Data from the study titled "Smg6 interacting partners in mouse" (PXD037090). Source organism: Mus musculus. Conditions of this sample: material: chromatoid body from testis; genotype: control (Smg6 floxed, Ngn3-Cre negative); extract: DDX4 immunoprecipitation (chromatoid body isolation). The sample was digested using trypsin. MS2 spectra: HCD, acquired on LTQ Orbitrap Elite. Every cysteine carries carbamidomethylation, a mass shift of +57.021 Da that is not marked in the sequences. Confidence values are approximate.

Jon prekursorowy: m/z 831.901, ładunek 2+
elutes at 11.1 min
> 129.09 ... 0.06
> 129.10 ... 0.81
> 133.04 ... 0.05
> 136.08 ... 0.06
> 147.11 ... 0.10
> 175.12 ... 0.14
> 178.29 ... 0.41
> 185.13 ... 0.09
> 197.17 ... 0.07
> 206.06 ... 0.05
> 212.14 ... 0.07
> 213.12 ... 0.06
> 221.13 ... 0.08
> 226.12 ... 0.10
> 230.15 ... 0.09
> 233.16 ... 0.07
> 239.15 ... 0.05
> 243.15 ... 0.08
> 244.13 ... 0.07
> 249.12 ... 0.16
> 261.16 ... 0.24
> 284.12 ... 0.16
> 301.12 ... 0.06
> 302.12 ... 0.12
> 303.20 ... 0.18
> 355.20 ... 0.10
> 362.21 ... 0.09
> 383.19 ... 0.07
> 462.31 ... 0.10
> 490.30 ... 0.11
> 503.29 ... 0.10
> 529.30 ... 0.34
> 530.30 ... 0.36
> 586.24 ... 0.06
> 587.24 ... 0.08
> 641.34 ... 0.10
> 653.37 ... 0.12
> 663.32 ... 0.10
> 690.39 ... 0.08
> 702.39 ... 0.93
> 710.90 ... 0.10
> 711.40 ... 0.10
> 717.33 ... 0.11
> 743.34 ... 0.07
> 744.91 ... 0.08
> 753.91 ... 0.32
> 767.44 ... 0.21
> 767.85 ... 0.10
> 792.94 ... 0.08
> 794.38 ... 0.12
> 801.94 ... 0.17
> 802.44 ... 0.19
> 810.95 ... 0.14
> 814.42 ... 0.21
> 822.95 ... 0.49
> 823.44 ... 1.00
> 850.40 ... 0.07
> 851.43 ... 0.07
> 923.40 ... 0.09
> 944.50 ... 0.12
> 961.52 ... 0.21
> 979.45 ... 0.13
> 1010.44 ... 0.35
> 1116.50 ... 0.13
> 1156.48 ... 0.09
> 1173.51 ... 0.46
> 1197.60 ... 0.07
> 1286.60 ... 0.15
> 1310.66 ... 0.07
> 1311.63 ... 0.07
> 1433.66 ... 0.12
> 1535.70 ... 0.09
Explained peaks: {"y1 +K": 147.11, "y2 +N": 261.16, "y4 +NK": 503.29, "y5 +C": 663.32, "y6 +M": 794.38, "y7 +E": 923.40, "y8 +S": 1010.44, "y9 +Y": 1173.51, "y10 +L": 1286.60, "y11 +F": 1433.66, "y11 2+": 717.33, "y12 2+ +T": 767.85, "b2 +KT": 230.15, "b4 +FL": 490.30, "b5 +Y": 653.37, "y1-H2O": 129.10, "y2-H2O": 243.15, "y2-NH3": 244.13, "y9-NH3": 1156.48, "b2-H2O": 212.14, "b2-NH3": 213.12, "b7-H2O": 851.43, "a4": 462.31, "int. TFL": 362.21, "imm. C(cam)": 133.04, "imm. Y": 136.08}
Top hit: KTFLYSEMCNKNK, 99%
PTMs: only the fixed ones; Bond coverage: 11 of 12; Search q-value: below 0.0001; From protein: A-kinase anchor protein 4 (Akap4, Q60662); Location: 297-309; Organism: Mus musculus; Precursor neutral mass: 1661.787 Da